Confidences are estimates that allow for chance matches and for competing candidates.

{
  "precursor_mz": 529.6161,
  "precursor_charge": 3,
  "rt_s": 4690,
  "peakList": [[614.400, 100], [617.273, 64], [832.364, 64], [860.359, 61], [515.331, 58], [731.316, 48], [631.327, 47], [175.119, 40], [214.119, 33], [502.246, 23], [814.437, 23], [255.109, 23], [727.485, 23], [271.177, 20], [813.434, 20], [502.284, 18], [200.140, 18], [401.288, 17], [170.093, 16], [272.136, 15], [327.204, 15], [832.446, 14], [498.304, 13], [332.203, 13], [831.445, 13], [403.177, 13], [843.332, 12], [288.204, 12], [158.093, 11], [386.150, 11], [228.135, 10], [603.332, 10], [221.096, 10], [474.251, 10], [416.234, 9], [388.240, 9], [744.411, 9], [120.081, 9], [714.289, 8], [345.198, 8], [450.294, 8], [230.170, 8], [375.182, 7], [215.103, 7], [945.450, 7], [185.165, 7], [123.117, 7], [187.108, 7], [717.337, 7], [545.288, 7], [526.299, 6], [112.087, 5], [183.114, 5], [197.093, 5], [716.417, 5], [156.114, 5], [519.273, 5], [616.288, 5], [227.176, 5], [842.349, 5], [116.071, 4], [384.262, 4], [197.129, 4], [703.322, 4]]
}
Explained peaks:
* 175.119 = y1
* 288.204 = y2
* 401.288 = y3
* 515.331 = y4
* 614.400 = y5
* 727.485 = y6
* 272.136 = b2
* 403.177 = b3
* 502.246 = b4
* 617.273 = b5
* 731.316 = b6
* 860.359 = b7
* 158.093 = y1-NH3
* 271.177 = y2-NH3
* 384.262 = y3-NH3
* 498.304 = y4-NH3
* 255.109 = b2-NH3
* 386.150 = b3-NH3
* 714.289 = b6-NH3
* 842.349 = b7-H2O
* 843.332 = b7-NH3
* 375.182 = a3
* 474.251 = a4
* 703.322 = a6
* 832.364 = a7
* 187.108 = int. VD-CO
* 200.140 = int. NI-CO
* 214.119 = int. VN
* 215.103 = int. VD
* 227.176 = int. IL
* 228.135 = int. NI
* 327.204 = int. IVN
* 112.087 = imm R-NH3
Interpretation: DRMVDNEIVNILR
Certainty: almost certain, 99%
Chemical formula: C66H115N21O22S | Calculated mass: 1585.8246 Da | Mass error: +1.2 ppm | Measured neutral mass: 1585.826 Da | Residues the ladder does not order: D1-R2

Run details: Origin (species): Drosophila melanogaster. Experimental condition: extract: iPOND streptavidin pull-down of EdU-labelled nascent chromatin; multiplexed conditions: EdU pulse and thymidine chase replicates. Proteins were proteolysed with trypsin. Ions fragmented via HCD.